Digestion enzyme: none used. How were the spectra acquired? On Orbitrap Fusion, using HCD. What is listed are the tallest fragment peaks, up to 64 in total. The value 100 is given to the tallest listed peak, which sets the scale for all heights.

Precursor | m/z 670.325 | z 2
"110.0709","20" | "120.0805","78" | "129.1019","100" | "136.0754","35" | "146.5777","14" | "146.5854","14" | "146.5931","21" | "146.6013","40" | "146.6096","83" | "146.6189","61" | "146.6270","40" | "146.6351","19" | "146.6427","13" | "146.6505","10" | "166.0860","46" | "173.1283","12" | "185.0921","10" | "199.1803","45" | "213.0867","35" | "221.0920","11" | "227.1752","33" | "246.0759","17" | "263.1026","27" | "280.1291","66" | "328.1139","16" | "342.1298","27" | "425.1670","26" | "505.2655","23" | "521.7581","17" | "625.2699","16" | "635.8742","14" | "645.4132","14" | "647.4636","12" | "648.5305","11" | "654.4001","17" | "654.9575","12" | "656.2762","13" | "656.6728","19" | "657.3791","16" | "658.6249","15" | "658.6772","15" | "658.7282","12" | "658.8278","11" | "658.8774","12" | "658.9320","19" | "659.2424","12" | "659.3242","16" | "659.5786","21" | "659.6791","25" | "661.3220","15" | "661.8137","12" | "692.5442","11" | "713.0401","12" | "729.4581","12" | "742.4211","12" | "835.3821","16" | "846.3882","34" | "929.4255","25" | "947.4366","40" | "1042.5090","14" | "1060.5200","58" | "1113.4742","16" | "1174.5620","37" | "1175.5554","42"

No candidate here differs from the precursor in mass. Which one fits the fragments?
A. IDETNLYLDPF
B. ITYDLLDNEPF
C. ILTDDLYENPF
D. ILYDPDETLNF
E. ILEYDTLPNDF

ILYDPDETLNF, listed as D. b and y ion matches: 2 for A, 2 for B, 4 for C, 10 for D and 4 for E.

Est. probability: 99%
Annotated peaks: y1 = 166.0860, y2 = 280.1291, y7 = 835.3821, y9 = 1113.4742, b2 = 227.1752, b4 = 505.2655, b7 = 846.3882, b8 = 947.4366, b9 = 1060.5200, b10 = 1174.5620, y2-NH3 = 263.1026, b8-H2O = 929.4255, b9-H2O = 1042.5090, a2 = 199.1803, prec-H2O++ = 661.3220, prec-NH3++ = 661.8137, internal DPD = 328.1139, internal PDE = 342.1298, imm. F = 120.0805, imm. Y = 136.0754, b10 isotope = 1175.5554